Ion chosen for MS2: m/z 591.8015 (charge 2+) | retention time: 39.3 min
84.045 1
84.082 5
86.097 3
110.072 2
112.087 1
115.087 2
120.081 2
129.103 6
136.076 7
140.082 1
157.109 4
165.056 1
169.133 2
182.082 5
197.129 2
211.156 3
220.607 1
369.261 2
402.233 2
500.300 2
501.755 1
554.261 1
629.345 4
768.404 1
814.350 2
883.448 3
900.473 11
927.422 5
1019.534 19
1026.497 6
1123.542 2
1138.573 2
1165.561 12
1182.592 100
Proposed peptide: RVIMERDTY
Conf.: firm, 99%
Monoisotopic mass: 1181.5863 Da; Cleavages seen: 7 of 8; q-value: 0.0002; Protein match: H/ACA ribonucleoprotein complex subunit DKC1 (DKC1, O60832); Taxon: Homo sapiens; Neutral mass: 1181.588 Da
Annotated peaks:
182.08	y1
554.26	y4
814.35	y6
927.42	y7
1026.50	y8
369.26	b3
500.30	b4
629.35	b5
900.47	b7
883.45	b7-NH3
1182.59	precursor
84.05	immonium E-H2O
86.10	immonium L/I
112.09	immonium R-NH3
136.08	immonium Y

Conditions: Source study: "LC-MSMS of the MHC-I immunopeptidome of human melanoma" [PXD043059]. The sample material stems from Homo sapiens. Sample details: extract: MHC class I immunoprecipitated peptides. Sample preparation did not include digestion with a protease. The instrument was orbitrap.